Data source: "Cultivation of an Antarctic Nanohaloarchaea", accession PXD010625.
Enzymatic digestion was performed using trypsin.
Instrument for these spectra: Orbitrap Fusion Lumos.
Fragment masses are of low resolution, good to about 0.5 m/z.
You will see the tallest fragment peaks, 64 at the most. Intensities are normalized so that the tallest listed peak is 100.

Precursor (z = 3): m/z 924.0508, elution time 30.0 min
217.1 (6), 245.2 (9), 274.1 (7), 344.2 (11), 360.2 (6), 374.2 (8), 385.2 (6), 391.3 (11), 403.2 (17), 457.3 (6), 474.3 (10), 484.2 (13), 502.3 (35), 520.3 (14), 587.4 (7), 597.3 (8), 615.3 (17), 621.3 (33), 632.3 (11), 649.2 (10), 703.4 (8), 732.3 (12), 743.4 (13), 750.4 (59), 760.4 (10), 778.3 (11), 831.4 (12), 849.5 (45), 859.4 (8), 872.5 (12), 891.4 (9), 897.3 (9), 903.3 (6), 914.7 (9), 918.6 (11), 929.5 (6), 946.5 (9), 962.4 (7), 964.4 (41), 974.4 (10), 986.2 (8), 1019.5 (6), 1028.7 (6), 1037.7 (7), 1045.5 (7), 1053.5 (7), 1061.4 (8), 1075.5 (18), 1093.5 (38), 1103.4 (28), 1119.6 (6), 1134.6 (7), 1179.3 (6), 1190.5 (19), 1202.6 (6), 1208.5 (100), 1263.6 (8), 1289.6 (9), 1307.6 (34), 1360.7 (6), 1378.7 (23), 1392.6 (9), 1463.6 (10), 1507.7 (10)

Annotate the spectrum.
391.3 (y3 +RES), 520.3 (y4 +E), 621.3 (y5 +T), 750.4 (y6 +E), 849.5 (y7 +V), 964.4 (y8 +D), 1093.5 (y9 +E), 1208.5 (y10 +D), 1307.6 (y11 +V), 1378.7 (y12 +A), 1507.7 (y13 +E), 274.1 (b3 +SAD), 403.2 (b4 +E), 502.3 (b5 +V), 615.3 (b6 +I), 743.4 (b7 +Q), 872.5 (b8 +E), 1019.5 (b9 +M[Oxidation]), 1134.6 (b10 +D), 1263.6 (b11 +E), 632.3 (b11^2+), 1392.6 (b12 +E), 1463.6 (b13 +A), 217.1 (y2-H2O), 374.2 (y3-NH3), 946.5 (y8-H2O), 1289.6 (y11-H2O), 1360.7 (y12-H2O), 385.2 (b4-H2O), 484.2 (b5-H2O), 597.3 (b6-H2O), 474.3 (a5), 587.4 (a6), 732.3 (b13^2+ or y6-H2O), 1075.5 (b19^2+ or y9-H2O), 1190.5 (b21^2+ or y10-H2O)

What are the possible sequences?
1) SADEVIQEM[Oxidation]DEEAVDEDVETERES - 99%